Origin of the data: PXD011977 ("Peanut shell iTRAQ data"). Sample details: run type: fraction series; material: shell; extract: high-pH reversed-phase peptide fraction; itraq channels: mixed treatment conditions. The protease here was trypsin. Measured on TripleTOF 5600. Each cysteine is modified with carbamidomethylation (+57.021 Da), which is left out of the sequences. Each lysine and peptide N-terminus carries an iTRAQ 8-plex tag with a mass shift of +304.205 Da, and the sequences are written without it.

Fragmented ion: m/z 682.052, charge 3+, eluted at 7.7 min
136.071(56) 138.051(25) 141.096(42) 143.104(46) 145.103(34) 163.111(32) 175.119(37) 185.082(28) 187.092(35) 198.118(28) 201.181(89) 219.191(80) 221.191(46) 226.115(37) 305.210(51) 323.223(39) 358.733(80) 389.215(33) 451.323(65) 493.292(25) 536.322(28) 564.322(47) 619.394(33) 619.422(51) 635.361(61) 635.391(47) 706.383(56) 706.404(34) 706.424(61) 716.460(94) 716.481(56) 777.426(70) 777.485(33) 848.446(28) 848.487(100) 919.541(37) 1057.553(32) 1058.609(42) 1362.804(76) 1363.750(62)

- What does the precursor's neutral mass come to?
  That works out to 2043.134 Da: (m/z − 1.00728) × 3.

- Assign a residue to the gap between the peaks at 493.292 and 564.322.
  A residue mass of 71.037, that of alanine (A), matches the observed gap of 71.030.

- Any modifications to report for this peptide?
  Modifications to report: none.

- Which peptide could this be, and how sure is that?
  TSAAAAAAPSPQPPAK 99%

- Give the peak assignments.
  tag ion 305.210
y4^2 358.733
y1 451.323
b2 493.292
b3 564.322
b4 635.361
b5 706.404
y4 716.460
b6 777.426
b7 848.487

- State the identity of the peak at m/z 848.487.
  m/z 848.487 is labelled b7, which refers to the first 7 residues (TSAAAAA), charge 1+.